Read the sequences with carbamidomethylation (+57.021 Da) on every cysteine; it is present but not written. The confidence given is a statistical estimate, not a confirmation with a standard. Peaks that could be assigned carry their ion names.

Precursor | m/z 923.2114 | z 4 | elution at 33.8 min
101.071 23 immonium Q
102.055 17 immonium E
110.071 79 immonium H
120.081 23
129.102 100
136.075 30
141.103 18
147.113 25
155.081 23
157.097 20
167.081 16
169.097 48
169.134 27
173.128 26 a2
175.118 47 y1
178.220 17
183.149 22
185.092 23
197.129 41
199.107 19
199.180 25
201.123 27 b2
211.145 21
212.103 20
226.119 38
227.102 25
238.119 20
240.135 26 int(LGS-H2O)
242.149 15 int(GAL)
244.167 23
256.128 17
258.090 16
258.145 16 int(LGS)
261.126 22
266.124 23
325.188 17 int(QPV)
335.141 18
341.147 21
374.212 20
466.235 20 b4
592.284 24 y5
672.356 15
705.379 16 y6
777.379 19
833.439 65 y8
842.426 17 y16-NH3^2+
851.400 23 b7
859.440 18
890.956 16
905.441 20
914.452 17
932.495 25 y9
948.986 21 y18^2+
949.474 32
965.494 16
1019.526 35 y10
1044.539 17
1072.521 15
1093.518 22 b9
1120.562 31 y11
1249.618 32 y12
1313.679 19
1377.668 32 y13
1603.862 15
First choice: SLQHQEQLEDSKELQPVVSHQETSVGALGSLCR 0.90
Modifications: only the fixed ones
Molecular formula: C154H253N47O56S
Theoretical neutral mass: 3688.8115 Da
Precursor mass error: +1.4 ppm
Cleavages seen: 14 of 32
Precursor neutral mass: 3688.816 Da

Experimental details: Recorded for this sample: run type: standard. Precursor fragmentation: HCD. No biological sample was used; the peptides were synthesised.